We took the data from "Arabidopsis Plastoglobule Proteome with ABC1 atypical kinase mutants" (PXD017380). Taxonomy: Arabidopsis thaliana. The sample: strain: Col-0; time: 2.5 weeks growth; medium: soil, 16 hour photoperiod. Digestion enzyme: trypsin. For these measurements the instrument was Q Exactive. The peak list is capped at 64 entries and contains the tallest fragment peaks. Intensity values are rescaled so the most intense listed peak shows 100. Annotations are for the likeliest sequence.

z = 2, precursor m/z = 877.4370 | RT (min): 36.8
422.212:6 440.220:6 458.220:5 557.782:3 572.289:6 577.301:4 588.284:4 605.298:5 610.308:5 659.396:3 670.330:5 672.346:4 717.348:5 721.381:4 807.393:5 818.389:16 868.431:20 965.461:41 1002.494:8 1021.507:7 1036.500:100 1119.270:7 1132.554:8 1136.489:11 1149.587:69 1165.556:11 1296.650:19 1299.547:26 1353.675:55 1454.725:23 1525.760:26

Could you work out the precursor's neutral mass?
1752.859 Da [(m/z − 1.00728) × 2].

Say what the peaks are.
717.348 = y6, 818.389 = y7, 965.461 = y8, 1036.500 = y9, 1149.587 = y10, 1296.650 = y11, 1353.675 = y12, 1454.725 = y13, 1525.760 = y14, 458.220 = b5, 605.298 = b6, 1132.554 = y10-NH3, 440.220 = b5-H2O, 577.301 = a6, 868.431 = prec-H2O++

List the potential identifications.
EVATGFIAFTNSFHGR
How sure: almost certain
Lower-ranked matches: -

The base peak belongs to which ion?
You are looking at y9 at m/z 1036.500, which corresponds to the last 9 residues (AFTNSFHGR), charge 1+.

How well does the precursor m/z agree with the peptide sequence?
Error in ppm: +0.6 (calculated m/z 877.4365).

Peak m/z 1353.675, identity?
The peak at m/z 1353.675 is the ion y12, which here means the last 12 residues (GFIAFTNSFHGR), charge 1+.

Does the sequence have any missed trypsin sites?
No.